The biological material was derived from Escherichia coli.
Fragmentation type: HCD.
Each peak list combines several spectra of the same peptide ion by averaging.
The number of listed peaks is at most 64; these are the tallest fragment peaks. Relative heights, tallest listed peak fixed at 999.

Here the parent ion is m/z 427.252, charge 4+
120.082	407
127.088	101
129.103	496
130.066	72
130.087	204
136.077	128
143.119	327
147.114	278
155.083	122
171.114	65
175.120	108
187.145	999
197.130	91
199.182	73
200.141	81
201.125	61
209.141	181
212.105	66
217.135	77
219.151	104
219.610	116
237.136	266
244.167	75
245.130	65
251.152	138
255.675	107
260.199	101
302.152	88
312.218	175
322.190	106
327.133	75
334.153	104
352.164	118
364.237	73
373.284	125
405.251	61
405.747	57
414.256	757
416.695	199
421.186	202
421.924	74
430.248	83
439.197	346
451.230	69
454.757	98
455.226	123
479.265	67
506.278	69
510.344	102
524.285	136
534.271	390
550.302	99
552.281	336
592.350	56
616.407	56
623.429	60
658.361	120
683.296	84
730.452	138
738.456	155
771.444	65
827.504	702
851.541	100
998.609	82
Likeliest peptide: HVDSLITIPNDKLLK
Reliability: 99%
Modifications: none
Ions assigned: y1-H2O (129.103), y1-NH3 (130.087), y1 (147.114), y3++ (187.145), internal-SL (201.125), a2 (209.141), internal-PN (212.105), b2 (237.136), y2 (260.199), internal-PND (327.133), b3-H2O (334.153), b3 (352.164), y3 (373.284), y7-H2O++ (405.251), y7-NH3++ (405.747), y7++ (414.256), b4-H2O (421.186), b4 (439.197), internal-PNDK (455.226), a5 (524.285), b5-H2O (534.271), b5 (552.281), y5 (616.407), b12-H2O++ (658.361), y6 (730.452), b14-H2O++ (771.444), y7 (827.504)